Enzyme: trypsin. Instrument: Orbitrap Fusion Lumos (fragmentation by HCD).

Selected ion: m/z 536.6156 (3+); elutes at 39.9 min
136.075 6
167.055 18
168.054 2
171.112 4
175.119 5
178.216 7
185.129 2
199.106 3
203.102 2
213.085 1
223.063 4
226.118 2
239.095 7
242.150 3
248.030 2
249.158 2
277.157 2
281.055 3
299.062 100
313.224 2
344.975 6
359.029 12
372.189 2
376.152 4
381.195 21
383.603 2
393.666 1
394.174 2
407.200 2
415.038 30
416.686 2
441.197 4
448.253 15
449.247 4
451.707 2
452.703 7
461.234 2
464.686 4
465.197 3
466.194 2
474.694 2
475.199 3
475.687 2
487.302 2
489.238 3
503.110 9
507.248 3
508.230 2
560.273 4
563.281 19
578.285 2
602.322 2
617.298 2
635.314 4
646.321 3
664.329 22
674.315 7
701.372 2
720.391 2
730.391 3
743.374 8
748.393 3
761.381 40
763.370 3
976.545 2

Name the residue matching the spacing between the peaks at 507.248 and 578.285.
Measured gap 71.037 versus residue mass 71.037: a match to alanine (A).

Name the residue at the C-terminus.
Arginine, symbol R.

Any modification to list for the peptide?
Yes, it carries deamidation on N11.

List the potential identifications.
ETYIALGVPTN(deam)SSVR [0.98]

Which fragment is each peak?
imm Y 136.08, y(1) 175.12, a(2) 203.10, b(2)-H2O 213.09, internal ALG 242.15, y(7)-H2O 2+ 372.19, b(3)-H2O 376.15, y(7) 2+ 381.20, y(4) 448.25, b(4)-H2O 489.24, b(4) 507.25, b(5)-H2O 560.27, y(5) 563.28, b(5) 578.29, y(6)-H2O 646.32, y(6) 664.33, a(7) 720.39, y(7)-H2O 743.37, b(7) 748.39, y(7) 761.38